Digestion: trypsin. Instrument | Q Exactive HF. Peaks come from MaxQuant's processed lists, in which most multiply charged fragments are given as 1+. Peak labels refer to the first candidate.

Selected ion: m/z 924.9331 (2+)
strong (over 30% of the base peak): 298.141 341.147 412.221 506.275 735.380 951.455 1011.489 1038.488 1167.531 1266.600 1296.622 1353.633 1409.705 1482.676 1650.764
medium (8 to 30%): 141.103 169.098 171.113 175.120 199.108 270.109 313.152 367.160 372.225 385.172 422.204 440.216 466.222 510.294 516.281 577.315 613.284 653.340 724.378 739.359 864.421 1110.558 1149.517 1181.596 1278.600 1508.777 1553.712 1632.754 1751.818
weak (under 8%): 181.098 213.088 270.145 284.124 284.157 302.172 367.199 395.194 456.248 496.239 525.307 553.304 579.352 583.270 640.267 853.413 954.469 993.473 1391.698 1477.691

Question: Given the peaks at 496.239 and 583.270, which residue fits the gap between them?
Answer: That is a gap of 87.031, so it matches serine (S) (residue mass 87.032).

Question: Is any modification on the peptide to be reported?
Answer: Modifications to report: none.

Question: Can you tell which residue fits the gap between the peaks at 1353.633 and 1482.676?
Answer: The distance between the peaks is 129.043, which fits the residue mass of glutamate (E), 129.043.

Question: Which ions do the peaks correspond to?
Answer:
175.120  y1+ +R
506.275  y4+ +PSF
577.315  y5+ +A
735.380  y7+ +GT
864.421  y8+ +E
951.455  y9+ +S
1038.488  y10+ +S
1167.531  y11+ +E
1266.600  y12+ +V
1353.633  y13+ +S
1482.676  y14+ +E
1553.712  y15+ +A
1650.764  y16+ +P
1751.818  y17+ +T
199.108  b2+ +PT
367.199  b4+ +PA
496.239  b5+ +E
583.270  b6+ +S
1149.517  y11-H2O+
1632.754  y16-H2O+
181.098  b2-H2O+
171.113  a2+
141.103  internal-PA-CO
169.098  internal-PA
270.145  internal-TPA
298.141  internal-PAE
385.172  internal-PAES
613.284  internal-PAESVE

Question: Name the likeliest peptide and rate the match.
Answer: PTPAESVESSEGTAPSFR
Confidence: 99%

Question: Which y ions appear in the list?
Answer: y1, y4, y5, y7, y8, y9, y10, y11, y12, y13, y14, y15, y16 and y17.

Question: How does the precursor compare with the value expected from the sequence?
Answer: The m/z calculates to 924.9341, so the error is -1.1 ppm.

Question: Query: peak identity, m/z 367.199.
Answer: The annotation at m/z 367.199 is b4+, which stands for the first 4 residues (PTPA), charge 1+.

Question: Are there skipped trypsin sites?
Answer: The peptide contains none.